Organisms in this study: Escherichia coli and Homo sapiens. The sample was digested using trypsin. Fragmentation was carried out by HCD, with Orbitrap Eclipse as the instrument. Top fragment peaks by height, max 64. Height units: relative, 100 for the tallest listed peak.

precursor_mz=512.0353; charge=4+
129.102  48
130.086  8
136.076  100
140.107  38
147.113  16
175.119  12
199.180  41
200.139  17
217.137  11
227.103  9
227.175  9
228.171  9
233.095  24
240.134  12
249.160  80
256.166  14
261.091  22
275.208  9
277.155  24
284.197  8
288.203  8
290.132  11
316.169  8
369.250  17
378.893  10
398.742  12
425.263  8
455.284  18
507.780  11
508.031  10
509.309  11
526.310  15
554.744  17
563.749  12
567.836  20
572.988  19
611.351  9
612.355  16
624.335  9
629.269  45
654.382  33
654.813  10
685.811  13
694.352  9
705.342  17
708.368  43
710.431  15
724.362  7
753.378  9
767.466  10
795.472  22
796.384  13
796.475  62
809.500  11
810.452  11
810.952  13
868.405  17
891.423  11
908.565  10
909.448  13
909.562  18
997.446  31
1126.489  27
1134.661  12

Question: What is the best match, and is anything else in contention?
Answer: KEAPPMEKPEVVK(prop)THLR
Confidence: 90%

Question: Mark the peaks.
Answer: y_1 (175.119), b_2-18 (240.134), y_2 (288.203), y_9^3 (378.893), y_3 (425.263), precursor-17^4 (507.780), precursor-17^4+i (508.031), y_4 (526.310), y_9^2 (567.836), y_14^3 (572.988), y_5 (710.431), y_6 (809.500), y_13^2 (810.452), y_13^2+i (810.952), y_7 (908.565), y_9 (1134.661)

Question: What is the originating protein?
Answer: Small ribosomal subunit protein uS19 (RPS15, P62841, Homo sapiens), residues 65 to 81.